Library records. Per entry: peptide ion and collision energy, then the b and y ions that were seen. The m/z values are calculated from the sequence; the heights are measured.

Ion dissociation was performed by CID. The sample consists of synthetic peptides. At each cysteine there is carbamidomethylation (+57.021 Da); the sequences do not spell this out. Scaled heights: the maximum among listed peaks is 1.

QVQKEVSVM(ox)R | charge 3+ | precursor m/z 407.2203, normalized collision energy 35
254.63  0.18 = y4^2+
322.15  0.18 = y2
356.19  0.18 = b3
400.22  0.27 = b7^2+
421.22  0.18 = y3
432.73  0.18 = y7^2+
496.76  0.27 = y8^2+
508.25  1.00 = y4

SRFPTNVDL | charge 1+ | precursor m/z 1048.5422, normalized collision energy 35
391.21  0.03 = b3
658.34  0.04 = y6
703.35  0.03 = b6
802.42  0.04 = b7
805.41  0.05 = y7
917.45  1.00 = b8

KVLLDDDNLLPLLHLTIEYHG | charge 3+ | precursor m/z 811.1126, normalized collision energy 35
341.25  0.12 = b3
342.70  0.03 = b6^2+
376.16  0.19 = y3
454.34  0.07 = b4
457.23  0.04 = b8^2+
485.24  0.19 = y8^2+
505.20  0.13 = y4
513.78  0.04 = b9^2+
541.79  0.10 = y9^2+
569.37  0.12 = b5
570.32  0.06 = b10^2+
598.33  0.02 = y10^2+
618.29  0.13 = y5
618.85  0.15 = b11^2+
646.85  1.00 = y11^2+
675.39  0.13 = b12^2+
684.39  0.09 = b6
703.40  0.17 = y12^2+
719.34  0.45 = y6
731.93  0.04 = b13^2+
759.94  0.08 = y13^2+
799.42  0.17 = b7
800.46  0.28 = b14^2+
816.96  0.04 = y14^2+
832.42  0.35 = y7
857.00  0.32 = b15^2+
874.47  0.16 = y15^2+
907.52  0.18 = b16^2+
913.46  0.21 = b8
931.99  0.25 = y16^2+
964.07  0.07 = b17^2+
969.48  0.63 = y8
989.50  0.42 = y17^2+
1026.55  0.46 = b9
1028.59  0.67 = b18^2+
1046.04  0.42 = y18^2+
1082.56  0.16 = y9
1102.58  0.81 = y19^2+
1110.12  0.62 = b19^2+
1139.63  0.81 = b10
1152.12  0.42 = y20^2+
1195.65  0.06 = y10
1236.68  0.02 = b11
1292.70  0.84 = y11
1349.77  0.07 = b12
1405.78  0.07 = y12
1462.85  0.16 = b13

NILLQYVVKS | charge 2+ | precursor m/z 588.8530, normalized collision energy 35
228.13  0.16 = b2
234.14  0.14 = y2
333.21  0.06 = y3
341.22  0.18 = b3
362.21  0.02 = y6^2+
432.28  0.03 = y4
454.30  0.11 = b4
475.29  0.05 = y8^2+
531.83  0.08 = y9^2+
536.33  0.84 = b9^2+
582.36  0.03 = b5
595.34  0.03 = y5
723.40  0.09 = y6
745.42  0.08 = b6
836.49  0.19 = y7
844.49  0.22 = b7
943.56  1.00 = b8
949.57  0.42 = y8

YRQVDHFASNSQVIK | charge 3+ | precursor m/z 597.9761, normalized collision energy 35
244.17  0.03 = y4^2+
260.20  0.07 = y2
320.17  0.02 = b2
331.67  0.01 = b5^2+
359.27  0.04 = y3
388.22  0.01 = y7^2+
400.20  0.81 = b6^2+
423.74  0.03 = y8^2+
448.23  0.01 = b3
473.73  0.93 = b7^2+
487.32  0.03 = y4
497.27  0.12 = y9^2+
509.25  0.65 = b8^2+
547.30  0.07 = b4
552.76  0.09 = b9^2+
565.80  0.41 = y10^2+
574.36  0.10 = y5
609.79  0.08 = b10^2+
623.31  0.04 = y11^2+
653.30  0.07 = b11^2+
662.33  0.43 = b5
672.85  0.02 = y12^2+
688.40  0.12 = y6
717.33  0.49 = b12^2+
736.88  0.03 = y13^2+
766.87  0.82 = b13^2+
775.43  0.61 = y7
799.38  0.44 = b6
814.93  0.10 = y14^2+
823.41  0.36 = b14^2+
846.47  1.00 = y8
946.45  0.02 = b7
993.54  0.33 = y9
1017.49  0.02 = b8

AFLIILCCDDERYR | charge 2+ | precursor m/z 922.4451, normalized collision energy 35
332.20  0.36 = b3
338.18  0.19 = y2
445.28  0.45 = b4
494.28  0.25 = y3
507.21  0.04 = y7^2+
558.36  0.31 = b5
587.22  0.05 = y8^2+
623.33  1.00 = y4
643.77  0.09 = y9^2+
671.45  0.24 = b6
700.31  0.11 = y10^2+
738.35  0.58 = y5
753.86  0.05 = b12^2+
756.85  0.14 = y11^2+
813.39  0.12 = y12^2+
831.48  0.16 = b7
835.39  0.08 = b13^2+
853.38  0.07 = y6
886.93  0.18 = y13^2+
991.51  0.06 = b8
1013.41  0.03 = y7
1106.54  0.10 = b9
1173.44  0.07 = y8
1221.56  0.17 = b10
1286.53  0.11 = y9
1350.61  0.06 = b11
1399.61  0.06 = y10
1506.71  0.08 = b12
1669.77  0.13 = b13